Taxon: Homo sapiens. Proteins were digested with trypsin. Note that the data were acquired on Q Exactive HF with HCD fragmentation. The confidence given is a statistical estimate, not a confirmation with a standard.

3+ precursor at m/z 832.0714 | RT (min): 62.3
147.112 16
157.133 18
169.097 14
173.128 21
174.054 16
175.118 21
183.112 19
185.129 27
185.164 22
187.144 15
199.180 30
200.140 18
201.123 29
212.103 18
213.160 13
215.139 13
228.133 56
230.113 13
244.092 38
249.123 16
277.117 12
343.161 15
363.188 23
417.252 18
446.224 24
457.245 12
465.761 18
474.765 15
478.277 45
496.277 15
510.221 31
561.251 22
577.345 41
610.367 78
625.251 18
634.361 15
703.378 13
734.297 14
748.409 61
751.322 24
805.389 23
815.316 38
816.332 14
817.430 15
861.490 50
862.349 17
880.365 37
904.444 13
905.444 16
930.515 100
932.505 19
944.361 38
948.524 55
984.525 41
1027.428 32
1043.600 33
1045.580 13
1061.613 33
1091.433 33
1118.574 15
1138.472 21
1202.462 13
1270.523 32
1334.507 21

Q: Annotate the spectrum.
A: 147.11 y1, 363.19 y3, 510.22 y4, 625.25 y5, 815.32 y6, 944.36 y7, 1091.43 y8, 1334.51 y10, 228.13 b2, 478.28 b4, 577.35 b5, 634.36 b6, 748.41 b7, 861.49 b8, 948.52 b9, 474.77 b9++, 1061.61 b10, 446.22 y4-CH4SO, 561.25 y5-CH4SO, 751.32 y6-CH4SO, 880.37 y7-CH4SO, 1027.43 y8-CH4SO, 1202.46 y9-NH3, 1270.52 y10-CH4SO, 930.52 b9-H2O, 465.76 b9-H2O++, 1043.60 b10-H2O, 200.14 a2, 173.13 internal IS-CO, 183.11 internal IS-H2O, 185.16 internal LV-CO, 201.12 internal IS, 213.16 internal LV, 244.09 internal DQ, 249.12 internal FE-CO, 277.12 internal FE, 343.16 internal VDQ

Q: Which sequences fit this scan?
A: LNIHVGNISLVDQFEW(kyn)DM(ox)SEK (90%)